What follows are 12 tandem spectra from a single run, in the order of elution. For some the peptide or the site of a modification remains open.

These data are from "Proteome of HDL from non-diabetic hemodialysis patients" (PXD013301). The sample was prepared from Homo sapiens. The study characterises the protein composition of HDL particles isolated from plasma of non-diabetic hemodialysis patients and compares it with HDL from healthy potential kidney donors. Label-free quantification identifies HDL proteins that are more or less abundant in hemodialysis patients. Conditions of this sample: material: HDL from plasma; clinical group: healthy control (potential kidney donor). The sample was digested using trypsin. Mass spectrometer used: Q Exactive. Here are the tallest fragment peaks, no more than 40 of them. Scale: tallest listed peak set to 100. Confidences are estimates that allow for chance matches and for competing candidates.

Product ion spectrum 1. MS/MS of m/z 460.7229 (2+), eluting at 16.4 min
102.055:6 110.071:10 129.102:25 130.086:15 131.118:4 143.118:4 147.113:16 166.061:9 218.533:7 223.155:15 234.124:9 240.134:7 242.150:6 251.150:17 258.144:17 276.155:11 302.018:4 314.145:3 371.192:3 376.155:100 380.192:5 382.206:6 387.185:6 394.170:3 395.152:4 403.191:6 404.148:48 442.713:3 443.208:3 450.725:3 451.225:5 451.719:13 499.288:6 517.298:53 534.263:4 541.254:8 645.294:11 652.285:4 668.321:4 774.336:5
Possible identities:
1. LHELQEK plus an aluminium ion in place of three protons (+23.958 Da), site not determined - 0.90
Organism: Homo sapiens
Peak assignments: y1 147.113, y2 276.155, y4 517.298, b2 251.150, b3 404.148, b5 645.294, b6 774.336, y1-H2O 129.102, y1-NH3 130.086, y2-H2O 258.144, y3-NH3 387.185, y4-H2O 499.288, y5-H2O 652.285, b5-H2O++ 314.145, a2 223.155, a3 376.155, prec-H2O++ 451.719, int. LQ 242.150, int. LQE 371.192, int. E[+23.9581]LQ 395.152, Imm-E 102.055, Imm-H 110.071

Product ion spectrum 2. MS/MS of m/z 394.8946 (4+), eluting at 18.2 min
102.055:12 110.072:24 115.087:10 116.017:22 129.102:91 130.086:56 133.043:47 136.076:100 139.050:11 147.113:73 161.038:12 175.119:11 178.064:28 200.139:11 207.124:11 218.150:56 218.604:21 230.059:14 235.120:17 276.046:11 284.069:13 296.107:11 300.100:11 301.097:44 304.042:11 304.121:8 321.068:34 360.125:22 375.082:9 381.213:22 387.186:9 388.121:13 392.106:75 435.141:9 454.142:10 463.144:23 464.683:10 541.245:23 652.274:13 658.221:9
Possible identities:
1. C[+57.0215]C[+57.0215]AAADPHEC[+57.0215]YAK, carrying an aluminium ion in place of three protons (+23.958 Da) at an undetermined site - 0.90
Organism: Homo sapiens
Peak assignments: y1 147.113, y2 218.150, y3 381.213, y4 541.245, b2 321.068, b3 392.106, b4 463.144, b8++ 454.142, y1-H2O 129.102, y1-NH3 130.086, y2-H2O 200.139, y5-H2O 652.274, a1 133.043, int. PH-CO 207.124, int. PH 235.120, Imm-E 102.055, Imm-H 110.072, Imm-Y 136.076

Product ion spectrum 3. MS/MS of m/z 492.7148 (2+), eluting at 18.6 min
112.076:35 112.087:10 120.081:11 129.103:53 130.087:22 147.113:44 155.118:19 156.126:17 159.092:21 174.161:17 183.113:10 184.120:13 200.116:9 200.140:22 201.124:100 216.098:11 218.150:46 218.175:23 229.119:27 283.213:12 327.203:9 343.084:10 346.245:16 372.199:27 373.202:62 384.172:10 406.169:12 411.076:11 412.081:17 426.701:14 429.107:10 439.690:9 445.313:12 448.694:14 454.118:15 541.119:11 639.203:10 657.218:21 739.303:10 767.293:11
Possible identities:
1. DLEEVKAK + an iron(III) ion in place of three protons (+52.911 Da) (site open) - 0.90
Organism: Homo sapiens
Peak assignments: y1 147.113, y2 218.150, y3 346.245, y4 445.313, b2 229.119, b3 411.076, y1-H2O 129.103, y1-NH3 130.087, y2-H2O 200.140, a2 201.124

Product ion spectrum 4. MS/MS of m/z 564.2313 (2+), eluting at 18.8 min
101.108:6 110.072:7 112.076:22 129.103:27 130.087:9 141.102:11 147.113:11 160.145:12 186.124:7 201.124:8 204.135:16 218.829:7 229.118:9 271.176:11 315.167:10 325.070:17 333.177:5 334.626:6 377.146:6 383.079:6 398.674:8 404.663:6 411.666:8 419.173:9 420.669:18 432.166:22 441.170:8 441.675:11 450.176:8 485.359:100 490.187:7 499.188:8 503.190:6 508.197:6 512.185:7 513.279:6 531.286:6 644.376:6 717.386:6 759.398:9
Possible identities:
1. LDELRDEGK + an iron(III) ion in place of three protons (+52.911 Da) (site open) - 0.90
Organism: Homo sapiens
Peak assignments: y1 147.113, y2 204.135, y3 333.177, y6 717.386, y7++ 450.176, b2 229.118, y1-H2O 129.103, y1-NH3 130.087, y2-H2O 186.124, y3-H2O 315.167, y7-H2O++ 441.170, a2 201.124, a3 383.079, Imm-K 101.108

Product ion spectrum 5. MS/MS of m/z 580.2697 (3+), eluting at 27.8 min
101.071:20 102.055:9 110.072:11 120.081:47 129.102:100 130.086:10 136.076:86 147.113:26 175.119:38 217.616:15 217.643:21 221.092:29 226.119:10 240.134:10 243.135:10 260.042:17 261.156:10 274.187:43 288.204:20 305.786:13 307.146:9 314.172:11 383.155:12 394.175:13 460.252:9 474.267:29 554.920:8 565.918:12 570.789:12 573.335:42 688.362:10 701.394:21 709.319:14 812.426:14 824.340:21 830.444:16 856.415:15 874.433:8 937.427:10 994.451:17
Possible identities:
1. DRLDEVKEQVAEVR + an iron(III) ion in place of three protons (+52.911 Da) (site open) - 0.40
2. other - 0.60
Peak assignments: y1 175.119, y2 274.187, y4 474.267, y5 573.335, y6 701.394, y7 830.444, y7-H2O 812.426, Imm-Q 101.071, Imm-E 102.055

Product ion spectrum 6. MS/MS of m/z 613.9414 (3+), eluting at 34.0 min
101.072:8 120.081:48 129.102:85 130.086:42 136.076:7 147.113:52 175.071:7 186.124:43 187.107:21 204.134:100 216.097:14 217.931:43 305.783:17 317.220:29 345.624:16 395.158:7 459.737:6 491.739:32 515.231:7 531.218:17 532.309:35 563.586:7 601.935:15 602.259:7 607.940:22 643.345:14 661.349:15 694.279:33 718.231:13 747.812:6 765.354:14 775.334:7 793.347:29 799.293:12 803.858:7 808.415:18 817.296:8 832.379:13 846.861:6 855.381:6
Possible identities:
1. DSGRDYVSQFEGSALGK + an aluminium ion in place of three protons (+23.958 Da) (site open) - 0.90
Organism: Homo sapiens
Peak assignments: y1 147.113, y2 204.134, y3 317.220, y6 532.309, y7 661.349, y8 808.415, b6 718.231, b7 817.296, y1-H2O 129.102, y1-NH3 130.086, y2-H2O 186.124, y2-NH3 187.107, y7-H2O 643.345, y9-H2O++ 459.737, b7-H2O 799.293, a2 175.071, prec-H2O+++ 607.940, int. SQ 216.097, Imm-Q 101.072, Imm-F 120.081, Imm-Y 136.076

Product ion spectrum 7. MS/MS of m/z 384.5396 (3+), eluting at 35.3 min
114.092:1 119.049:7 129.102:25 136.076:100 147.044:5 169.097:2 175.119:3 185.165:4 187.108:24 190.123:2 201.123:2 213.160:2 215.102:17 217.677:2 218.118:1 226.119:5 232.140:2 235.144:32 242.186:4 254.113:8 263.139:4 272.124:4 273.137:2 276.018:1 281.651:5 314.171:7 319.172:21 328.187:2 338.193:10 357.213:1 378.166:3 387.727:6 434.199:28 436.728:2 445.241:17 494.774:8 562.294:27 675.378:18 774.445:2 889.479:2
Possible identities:
1. YVDVLKDSGR - 0.99
Modified residues: none | Organism: Homo sapiens | Stretches of unproven order: none
Peak assignments: y1 175.119, y2 232.140, y3 319.172, y4 434.199, y5 562.294, y5++ 281.651, y6 675.378, y6++ 338.193, y7 774.445, y7++ 387.727, y8 889.479, y8++ 445.241, y9++ 494.774, b2 263.139, b3 378.166, y5-NH3++ 273.137, y8-NH3++ 436.728, a2 235.144, int. VL-CO 185.165, int. VD-CO 187.108, int. VL 213.160, int. VD 215.102, int. LK 242.186, int. VDV 314.171, int. DVL 328.187, int. LKD 357.213, Imm-Y 136.076

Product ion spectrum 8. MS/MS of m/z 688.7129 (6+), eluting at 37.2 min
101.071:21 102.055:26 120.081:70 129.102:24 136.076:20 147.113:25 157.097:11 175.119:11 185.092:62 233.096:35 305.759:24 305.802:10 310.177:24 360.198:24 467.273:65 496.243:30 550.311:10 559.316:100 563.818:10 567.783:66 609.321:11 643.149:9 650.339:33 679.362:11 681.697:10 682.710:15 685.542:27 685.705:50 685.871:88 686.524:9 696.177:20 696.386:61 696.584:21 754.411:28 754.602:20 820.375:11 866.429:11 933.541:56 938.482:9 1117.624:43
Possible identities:
1. LLPALFLVLLVLGFEVQGTQQPQQDEMPSPTFLTQVK isolated at M+2 - 0.55
2. other - 0.45
Peak assignments: y1 147.113, y8 933.541, y8++ 467.273, y10 1117.624, y10++ 559.316, y1-H2O 129.102, y10-H2O++ 550.311, prec-NH3^6 685.542, Imm-Q 101.071, Imm-E 102.055, Imm-F 120.081, prec-NH3^6 isotope 685.705, prec-NH3^6 2nd isotope 685.871

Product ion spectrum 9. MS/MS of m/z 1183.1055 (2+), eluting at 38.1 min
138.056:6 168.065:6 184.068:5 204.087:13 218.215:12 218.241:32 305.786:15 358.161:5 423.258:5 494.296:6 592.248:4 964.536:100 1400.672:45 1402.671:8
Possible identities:
1. VTEMYFQLKEMNEKVSFIK isolated at M+1 - 0.35
2. other - 0.65
Peak assignments: y4 494.296, y8 964.536, b11 1400.672

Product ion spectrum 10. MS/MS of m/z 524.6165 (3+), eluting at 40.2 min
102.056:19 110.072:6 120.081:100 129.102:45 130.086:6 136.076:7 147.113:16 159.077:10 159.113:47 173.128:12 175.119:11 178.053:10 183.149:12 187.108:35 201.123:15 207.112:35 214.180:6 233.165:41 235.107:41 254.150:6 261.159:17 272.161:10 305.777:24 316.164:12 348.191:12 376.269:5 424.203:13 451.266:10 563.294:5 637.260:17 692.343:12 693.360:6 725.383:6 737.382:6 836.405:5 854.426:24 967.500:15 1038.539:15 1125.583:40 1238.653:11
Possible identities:
1. VSFLSALEEYTK[+57.0215]K - 0.45
2. VSFLSALEE[+57.0215]YTKK - 0.30
3. other - 0.25
The fragments leave the site open.
Peak assignments, taking the likeliest candidate: y1 147.113, y5 725.383, y6 854.426, y7 967.500, y8 1038.539, y9 1125.583, y9++ 563.294, y10 1238.653, y11++ 693.360, b2 187.108, y1-H2O 129.102, y1-NH3 130.086, y6-H2O 836.405, b3-H2O 316.164, a2 159.113, int. SA 159.077, int. LS-CO 173.128, int. LS 201.123, int. SF-CO 207.112, int. FL-CO 233.165, int. SF 235.107, int. LSA-H2O 254.150, int. FL 261.159, int. LSA 272.161, int. SFL 348.191, Imm-E 102.056, Imm-F 120.081, Imm-Y 136.076

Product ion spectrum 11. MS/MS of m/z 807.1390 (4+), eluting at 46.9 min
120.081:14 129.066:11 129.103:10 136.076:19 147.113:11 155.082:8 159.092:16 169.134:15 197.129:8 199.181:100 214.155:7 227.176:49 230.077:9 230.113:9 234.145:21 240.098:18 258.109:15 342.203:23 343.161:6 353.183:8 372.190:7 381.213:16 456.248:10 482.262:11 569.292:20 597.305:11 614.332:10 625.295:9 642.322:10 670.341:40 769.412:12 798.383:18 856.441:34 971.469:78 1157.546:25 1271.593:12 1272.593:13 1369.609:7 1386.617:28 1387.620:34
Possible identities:
1. EQLGPVTQEFW[+3.9949]DNLEKETEGLRQEMSK - 0.30
2. other - 0.70
Peak assignments: y1 147.113, y2 234.145, b2 258.109, y1-H2O 129.103, b2-H2O 240.098, b3-H2O 353.183, a2 230.113, Imm-F 120.081, Imm-W 159.092

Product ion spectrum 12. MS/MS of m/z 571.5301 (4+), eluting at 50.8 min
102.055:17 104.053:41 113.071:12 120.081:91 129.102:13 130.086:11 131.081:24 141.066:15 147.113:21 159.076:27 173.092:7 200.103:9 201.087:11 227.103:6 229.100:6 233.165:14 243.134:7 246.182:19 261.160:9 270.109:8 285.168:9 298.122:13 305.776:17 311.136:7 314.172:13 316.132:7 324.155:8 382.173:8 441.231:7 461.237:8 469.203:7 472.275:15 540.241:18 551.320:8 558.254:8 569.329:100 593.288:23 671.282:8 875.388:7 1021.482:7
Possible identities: not identified